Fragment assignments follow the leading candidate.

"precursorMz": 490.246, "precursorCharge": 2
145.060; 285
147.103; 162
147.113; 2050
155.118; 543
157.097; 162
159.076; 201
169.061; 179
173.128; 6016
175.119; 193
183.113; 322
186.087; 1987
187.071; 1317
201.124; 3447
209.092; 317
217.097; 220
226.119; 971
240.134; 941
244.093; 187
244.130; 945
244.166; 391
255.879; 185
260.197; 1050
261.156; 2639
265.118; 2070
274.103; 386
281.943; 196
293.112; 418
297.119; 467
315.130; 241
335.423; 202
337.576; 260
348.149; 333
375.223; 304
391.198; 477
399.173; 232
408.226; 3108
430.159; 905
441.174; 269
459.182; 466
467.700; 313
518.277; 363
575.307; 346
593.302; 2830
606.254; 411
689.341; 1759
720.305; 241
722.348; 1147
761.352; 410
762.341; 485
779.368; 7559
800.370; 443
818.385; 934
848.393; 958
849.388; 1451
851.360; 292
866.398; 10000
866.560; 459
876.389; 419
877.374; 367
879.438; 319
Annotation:
147.113  y1
261.156  y2
408.226  y3
593.302  y5
722.348  y6
779.368  y7
866.398  y8
201.124  b2
244.130  y2-NH3
391.198  y3-NH3
761.352  y7-H2O
762.341  y7-NH3
848.393  y8-H2O
183.113  b2-H2O
240.134  b3-H2O
173.128  a2
145.060  int(SG)
159.076  int(GE-CO)
169.061  int(GE-H2O)
186.087  int(GQ)
187.071  int(GE)
244.093  int(GEG)
274.103  int(SGE)
297.119  int(EGQ-H2O)
315.130  int(EGQ)
Peptide: LSGEGQFNK (prob. 0.99)
Formula: C42H66N12O15
Theoretical neutral mass: 978.4771 Da
Intensity explained: 73%

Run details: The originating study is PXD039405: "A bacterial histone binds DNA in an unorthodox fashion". Recorded for this sample: organism: Bdellovibrio bacteriovorus; material: cells; extract: whole cell extract; method: Q Exactive, HCD, 120 min gradient. Digestion: trypsin. Precursors were fragmented using HCD.